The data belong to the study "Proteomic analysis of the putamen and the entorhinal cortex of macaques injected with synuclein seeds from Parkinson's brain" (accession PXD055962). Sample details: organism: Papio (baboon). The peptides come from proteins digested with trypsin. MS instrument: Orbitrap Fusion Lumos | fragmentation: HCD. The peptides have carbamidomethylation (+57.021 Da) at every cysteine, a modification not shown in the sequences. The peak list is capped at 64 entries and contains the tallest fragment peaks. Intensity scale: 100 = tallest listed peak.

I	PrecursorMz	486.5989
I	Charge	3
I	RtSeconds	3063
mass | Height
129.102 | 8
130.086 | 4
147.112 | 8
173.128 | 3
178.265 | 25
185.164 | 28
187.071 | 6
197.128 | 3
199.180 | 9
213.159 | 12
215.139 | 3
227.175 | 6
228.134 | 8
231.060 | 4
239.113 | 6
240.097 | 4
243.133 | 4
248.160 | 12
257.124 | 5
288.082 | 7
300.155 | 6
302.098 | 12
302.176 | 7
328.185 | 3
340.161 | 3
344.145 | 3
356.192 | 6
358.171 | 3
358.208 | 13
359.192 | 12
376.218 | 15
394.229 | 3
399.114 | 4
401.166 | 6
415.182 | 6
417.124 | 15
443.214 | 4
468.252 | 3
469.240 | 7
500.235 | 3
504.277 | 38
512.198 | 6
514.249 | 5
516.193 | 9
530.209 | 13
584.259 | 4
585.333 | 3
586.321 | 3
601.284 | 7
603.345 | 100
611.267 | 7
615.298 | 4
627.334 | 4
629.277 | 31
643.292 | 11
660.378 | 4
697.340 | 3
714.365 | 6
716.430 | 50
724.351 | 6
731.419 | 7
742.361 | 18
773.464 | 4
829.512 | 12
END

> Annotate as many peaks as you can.
ion	m/z
y1-18	129.102
y1-17	130.086
y1	147.112
a2	185.164
int GE	187.071
int LL-28	199.180
b2	213.159
int EL-28	215.139
int LL	227.175
int VQ	228.134
int DD	231.060
int EL	243.133
y2	248.160
int QQ	257.124
int DDG	288.082
int GEL	300.155
int DGE	302.098
y5(2+)	302.176
b3	328.185
int QQT-18	340.161
int LDD	344.145
int VQQ	356.192
int QQT	358.171
y3-18	358.208
y3-17	359.192
y3	376.218
int LDDG	401.166
int DGEL	415.182
int DDGE	417.124
b4	443.214
b5	500.235
y4	504.277
y5-18	585.333
y5-17	586.321
a6	601.284
y5	603.345
b6-18	611.267
b6	629.277
a7	714.365
y6	716.430
b7-18	724.351
b7	742.361
y7	829.512

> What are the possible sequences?
VLDDGELLVQQTK (confidence 99%)

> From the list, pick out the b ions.
b2, b3, b4, b5, b6 and b7.

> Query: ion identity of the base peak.
For m/z 603.345, the assignment is y5: the last 5 residues (VQQTK), charge 1+.

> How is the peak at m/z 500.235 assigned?
m/z 500.235 is b5: the first 5 residues (VLDDG), charge 1+.